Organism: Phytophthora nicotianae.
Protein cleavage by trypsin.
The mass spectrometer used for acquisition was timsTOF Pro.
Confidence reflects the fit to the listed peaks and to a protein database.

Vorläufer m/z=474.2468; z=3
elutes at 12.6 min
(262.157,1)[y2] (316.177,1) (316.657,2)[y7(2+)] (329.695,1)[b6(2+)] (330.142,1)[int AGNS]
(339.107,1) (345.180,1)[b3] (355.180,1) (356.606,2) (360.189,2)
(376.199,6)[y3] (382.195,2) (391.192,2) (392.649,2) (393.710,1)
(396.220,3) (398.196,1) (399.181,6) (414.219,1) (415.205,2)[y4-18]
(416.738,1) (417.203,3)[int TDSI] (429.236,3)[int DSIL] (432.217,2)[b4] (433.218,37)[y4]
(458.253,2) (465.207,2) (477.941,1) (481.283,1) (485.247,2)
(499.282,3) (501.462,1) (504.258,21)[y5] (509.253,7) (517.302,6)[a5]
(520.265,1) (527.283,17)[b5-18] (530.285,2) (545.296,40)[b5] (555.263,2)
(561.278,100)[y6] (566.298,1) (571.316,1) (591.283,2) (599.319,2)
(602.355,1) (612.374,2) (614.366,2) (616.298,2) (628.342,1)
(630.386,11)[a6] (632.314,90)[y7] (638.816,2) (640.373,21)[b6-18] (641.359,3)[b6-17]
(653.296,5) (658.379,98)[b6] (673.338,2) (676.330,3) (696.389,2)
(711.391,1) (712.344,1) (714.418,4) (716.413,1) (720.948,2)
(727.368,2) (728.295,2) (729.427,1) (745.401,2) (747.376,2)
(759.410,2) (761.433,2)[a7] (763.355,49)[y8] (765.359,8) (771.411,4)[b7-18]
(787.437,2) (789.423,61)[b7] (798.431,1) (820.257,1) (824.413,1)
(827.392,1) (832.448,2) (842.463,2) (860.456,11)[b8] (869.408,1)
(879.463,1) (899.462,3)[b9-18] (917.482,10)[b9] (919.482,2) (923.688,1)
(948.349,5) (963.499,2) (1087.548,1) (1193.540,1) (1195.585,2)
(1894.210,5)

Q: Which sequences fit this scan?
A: KTDSILMAGAGNSR 0.99

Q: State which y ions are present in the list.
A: y2, y3, y4, y5, y6, y7 and y8.

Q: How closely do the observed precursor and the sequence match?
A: The error is +3.2 ppm, given a calculated m/z of 474.2453.

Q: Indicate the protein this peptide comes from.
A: Methyltransferase protein 13 (AM587_10002825, W2HLM7), residues 40 to 53.

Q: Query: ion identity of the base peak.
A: The identity of the m/z 561.278 peak is y6: the last 6 residues (GAGNSR), charge 1+.